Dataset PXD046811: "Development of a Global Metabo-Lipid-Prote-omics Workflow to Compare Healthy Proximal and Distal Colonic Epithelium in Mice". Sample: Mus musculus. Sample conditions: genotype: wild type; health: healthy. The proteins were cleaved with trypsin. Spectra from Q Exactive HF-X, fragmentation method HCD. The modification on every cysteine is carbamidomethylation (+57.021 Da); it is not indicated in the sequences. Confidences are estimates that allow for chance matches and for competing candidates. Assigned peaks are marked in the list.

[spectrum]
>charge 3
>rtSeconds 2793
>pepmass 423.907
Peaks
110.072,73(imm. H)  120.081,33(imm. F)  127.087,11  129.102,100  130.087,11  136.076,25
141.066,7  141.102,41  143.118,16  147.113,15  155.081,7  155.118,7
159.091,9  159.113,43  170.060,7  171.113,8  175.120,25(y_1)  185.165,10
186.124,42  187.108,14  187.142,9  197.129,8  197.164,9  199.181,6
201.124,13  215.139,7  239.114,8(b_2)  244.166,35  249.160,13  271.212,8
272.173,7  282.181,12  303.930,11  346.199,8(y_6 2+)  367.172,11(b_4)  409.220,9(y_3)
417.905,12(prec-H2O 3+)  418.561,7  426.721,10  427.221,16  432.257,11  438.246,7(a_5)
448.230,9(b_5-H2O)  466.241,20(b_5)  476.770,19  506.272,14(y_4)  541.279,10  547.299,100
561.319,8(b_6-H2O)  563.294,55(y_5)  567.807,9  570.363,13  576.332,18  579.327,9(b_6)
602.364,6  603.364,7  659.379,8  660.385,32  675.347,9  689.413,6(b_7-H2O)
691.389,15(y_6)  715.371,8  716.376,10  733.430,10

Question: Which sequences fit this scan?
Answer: HTGAVLKGPFSR
Match confidence: 99%
Alternatives: nothing close

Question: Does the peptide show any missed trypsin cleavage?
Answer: 1 altogether: after K7.

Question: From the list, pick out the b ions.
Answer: b2, b4, b5 and b6.